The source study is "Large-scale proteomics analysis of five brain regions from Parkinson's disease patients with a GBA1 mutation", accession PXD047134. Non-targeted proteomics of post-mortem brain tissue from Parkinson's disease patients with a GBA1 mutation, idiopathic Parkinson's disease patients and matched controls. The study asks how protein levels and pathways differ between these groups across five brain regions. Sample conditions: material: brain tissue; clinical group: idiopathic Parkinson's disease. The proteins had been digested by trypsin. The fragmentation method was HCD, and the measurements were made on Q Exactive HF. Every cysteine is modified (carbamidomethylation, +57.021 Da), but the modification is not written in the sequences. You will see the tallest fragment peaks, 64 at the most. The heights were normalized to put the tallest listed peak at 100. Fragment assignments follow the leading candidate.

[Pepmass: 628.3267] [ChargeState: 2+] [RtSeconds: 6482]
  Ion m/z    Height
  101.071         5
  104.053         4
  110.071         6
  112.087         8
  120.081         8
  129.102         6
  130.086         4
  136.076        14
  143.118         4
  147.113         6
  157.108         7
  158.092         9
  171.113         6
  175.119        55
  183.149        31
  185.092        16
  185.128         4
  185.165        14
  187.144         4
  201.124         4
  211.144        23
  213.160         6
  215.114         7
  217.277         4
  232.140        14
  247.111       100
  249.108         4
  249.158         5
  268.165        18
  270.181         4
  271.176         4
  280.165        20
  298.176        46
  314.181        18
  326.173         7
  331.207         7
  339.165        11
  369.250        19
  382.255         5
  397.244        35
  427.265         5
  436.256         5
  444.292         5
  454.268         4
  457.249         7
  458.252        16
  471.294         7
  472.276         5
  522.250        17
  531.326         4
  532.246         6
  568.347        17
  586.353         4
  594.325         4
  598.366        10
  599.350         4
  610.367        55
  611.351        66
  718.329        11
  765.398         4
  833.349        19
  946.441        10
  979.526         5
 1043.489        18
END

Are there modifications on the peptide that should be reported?
No modifications to list.

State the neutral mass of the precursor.
1254.639 Da, i.e. (m/z − 1.00728) × 2.

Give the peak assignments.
{"y1": 175.119, "y2": 232.140, "y5": 532.246, "y6": 718.329, "y7": 833.349, "y8": 946.441, "y9": 1043.489, "y9²⁺": 522.250, "b2": 213.160, "y1-H2O": 157.108, "y1-NH3": 158.092, "y2-NH3": 215.114, "a2": 185.165, "PLD internal": 326.173, "Imm-R-NH3": 112.087}

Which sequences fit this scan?
1. IVPLDWNGEGR (confidence 99%)

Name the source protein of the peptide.
Contactin-associated protein-like 2 (CNTNAP2, Q9UHC6), residues 161 to 171.

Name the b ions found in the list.
b2.

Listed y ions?
y1, y2, y5, y6, y7, y8 and y9.